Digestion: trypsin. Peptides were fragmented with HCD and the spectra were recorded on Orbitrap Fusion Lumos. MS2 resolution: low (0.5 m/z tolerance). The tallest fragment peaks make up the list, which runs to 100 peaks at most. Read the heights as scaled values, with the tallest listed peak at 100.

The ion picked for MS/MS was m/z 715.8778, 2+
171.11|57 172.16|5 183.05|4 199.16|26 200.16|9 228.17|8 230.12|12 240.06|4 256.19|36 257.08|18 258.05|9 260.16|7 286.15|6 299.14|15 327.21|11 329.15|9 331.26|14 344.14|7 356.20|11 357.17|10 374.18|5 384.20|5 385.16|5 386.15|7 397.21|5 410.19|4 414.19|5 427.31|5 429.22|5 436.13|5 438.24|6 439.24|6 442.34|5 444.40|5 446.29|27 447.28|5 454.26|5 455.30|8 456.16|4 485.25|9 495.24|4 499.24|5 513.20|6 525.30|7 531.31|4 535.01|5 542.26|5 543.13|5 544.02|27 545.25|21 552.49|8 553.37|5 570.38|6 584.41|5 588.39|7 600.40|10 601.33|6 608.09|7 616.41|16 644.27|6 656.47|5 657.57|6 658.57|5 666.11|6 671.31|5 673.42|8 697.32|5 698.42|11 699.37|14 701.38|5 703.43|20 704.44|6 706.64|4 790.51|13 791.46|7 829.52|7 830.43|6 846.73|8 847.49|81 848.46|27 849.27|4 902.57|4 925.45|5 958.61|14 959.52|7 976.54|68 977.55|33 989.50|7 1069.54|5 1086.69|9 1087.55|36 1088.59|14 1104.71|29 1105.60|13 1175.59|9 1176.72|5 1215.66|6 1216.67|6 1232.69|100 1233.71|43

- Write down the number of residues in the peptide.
  Residue count: 15.

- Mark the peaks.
    260.16 y(2)
  331.26 y(3)
  446.29 y(4)
  616.41 y(6)
  703.43 y(7)
  790.51 y(8)
  847.49 y(9)
  976.54 y(10)
  1104.71 y(11)
  1175.59 y(12)
  1232.69 y(13)
  199.16 b(2)
  256.19 b(3)
  327.21 b(4)
  455.30 b(5)
  584.41 b(6)
  429.22 y(4)-NH3
  829.52 y(9)-H2O
  958.61 y(10)-H2O
  1087.55 y(11)-NH3
  544.02 y(11)-H2O^2
  1215.66 y(13)-NH3
  438.24 b(5)-NH3
  171.11 a(2)
  228.17 a(3)
  299.14 a(4)
  427.31 a(5)
  447.28 y(4) isotope
  704.44 y(7) isotope
  791.46 y(8) isotope
  848.46 y(9) isotope
  977.55 y(10) isotope
  1088.59 y(11)-NH3 isotope
  1105.60 y(11) isotope
  1176.72 y(12) isotope
  1233.71 y(13) isotope

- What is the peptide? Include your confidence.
  VVGAQEGSSAVDAIK
P(correct): 99%
Other possibilities: n/a

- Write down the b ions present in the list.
  b2, b3, b4, b5 and b6.

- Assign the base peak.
  The signal at m/z 1232.69 corresponds to y(13), namely the last 13 residues (GAQEGSSAVDAIK), charge 1+.

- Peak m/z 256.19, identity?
  That peak, m/z 256.19, is b(3): the first 3 residues (VVG), charge 1+.

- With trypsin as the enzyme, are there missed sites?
  None were missed.